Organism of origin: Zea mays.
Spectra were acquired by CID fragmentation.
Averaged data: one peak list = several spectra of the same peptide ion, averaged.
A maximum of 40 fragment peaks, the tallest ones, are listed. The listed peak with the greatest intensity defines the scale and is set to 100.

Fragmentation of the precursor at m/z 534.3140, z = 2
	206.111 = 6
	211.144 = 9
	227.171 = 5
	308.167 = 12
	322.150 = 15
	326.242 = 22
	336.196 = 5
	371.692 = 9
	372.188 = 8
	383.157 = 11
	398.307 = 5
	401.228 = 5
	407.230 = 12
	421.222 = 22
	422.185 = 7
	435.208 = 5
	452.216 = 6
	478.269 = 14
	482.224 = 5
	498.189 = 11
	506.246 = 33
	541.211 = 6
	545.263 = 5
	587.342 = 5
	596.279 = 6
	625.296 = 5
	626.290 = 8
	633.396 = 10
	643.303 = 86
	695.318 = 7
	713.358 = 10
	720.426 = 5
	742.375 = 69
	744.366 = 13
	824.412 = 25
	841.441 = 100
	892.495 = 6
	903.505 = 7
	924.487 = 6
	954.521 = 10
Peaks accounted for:
mz,ion
435.208,y4+
506.246,y5+
643.303,y6+
322.150,y6++
742.375,y7+
371.692,y7++
841.441,y8+
421.222,y8++
954.521,y9+
227.171,b2+
326.242,b3+
633.396,b6+
720.426,b7+
625.296,y6-H2O+
824.412,y8-NH3+
308.167,int(VHA)
336.196,int(VVH)
383.157,int(HASS)
407.230,int(VVHA)
372.188,y7++ M+1
Candidate peptides:
1. LLVVHASSNK - secure
Mods: none | Elemental formula: C47H82N14O14 | Calculated mass: 1066.6135 Da | Bonds covered: 7 of 9